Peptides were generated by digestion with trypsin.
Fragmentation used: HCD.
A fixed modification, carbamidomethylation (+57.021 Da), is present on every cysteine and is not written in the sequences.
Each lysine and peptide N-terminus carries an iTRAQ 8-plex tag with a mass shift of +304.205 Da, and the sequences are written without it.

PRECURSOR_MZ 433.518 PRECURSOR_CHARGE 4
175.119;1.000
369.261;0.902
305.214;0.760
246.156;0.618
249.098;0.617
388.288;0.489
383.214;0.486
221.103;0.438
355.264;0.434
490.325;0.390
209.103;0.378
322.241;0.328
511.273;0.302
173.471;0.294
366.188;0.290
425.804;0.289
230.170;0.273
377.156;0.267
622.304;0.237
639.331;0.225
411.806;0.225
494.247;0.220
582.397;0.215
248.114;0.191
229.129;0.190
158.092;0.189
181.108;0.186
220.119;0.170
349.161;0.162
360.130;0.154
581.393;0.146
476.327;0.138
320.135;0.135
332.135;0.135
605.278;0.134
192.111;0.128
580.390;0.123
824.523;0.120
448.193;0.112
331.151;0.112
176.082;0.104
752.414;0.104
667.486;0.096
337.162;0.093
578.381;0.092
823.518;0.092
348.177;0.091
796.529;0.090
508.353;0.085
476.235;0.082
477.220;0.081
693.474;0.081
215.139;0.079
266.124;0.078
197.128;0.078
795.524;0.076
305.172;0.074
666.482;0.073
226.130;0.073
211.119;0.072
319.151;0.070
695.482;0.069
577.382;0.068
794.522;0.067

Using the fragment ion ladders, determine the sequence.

The precursor at m/z 433.518, charge 4+, has a neutral mass of 1730.043 Da.

y ions, from the C-terminus, starting at water plus a proton (19.018):
y1 175.119: +156.101 = R
y2 246.156: +71.037 = A
y3 383.214: +137.058 = H
y4 511.273: +128.059 = Q
y5 639.331: +128.058 = Q
y6 752.414: +113.083 = L/I
Beyond the last y ion, up to the whole peptide (MH+): 978.64 = a stretch that the mass alone does not identify

Sequence with mass gaps: [978.64 Da]LQQHAR. Mass does not tell L from I, so L stands for either.

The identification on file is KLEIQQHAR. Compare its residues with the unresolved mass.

978.64 Da is [iTRAQ8plex]-K[iTRAQ8plex]LE, whose residues add up to 978.632.
Peptide mass: 1730.041 Da (calculated).

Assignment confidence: 99%
Labelled peaks: [(158.092, "y1-NH3"), (175.119, "y1"), (192.111, "y3++"), (229.129, "y2-NH3"), (246.156, "y2"), (305.214, "intact tag"), (337.162, "internal-QHA"), (366.188, "y3-NH3"), (369.261, "b1++"), (383.214, "y3"), (425.804, "b2++"), (490.325, "b3++"), (494.247, "y4-NH3"), (511.273, "y4"), (622.304, "y5-NH3"), (639.331, "y5"), (752.414, "y6")]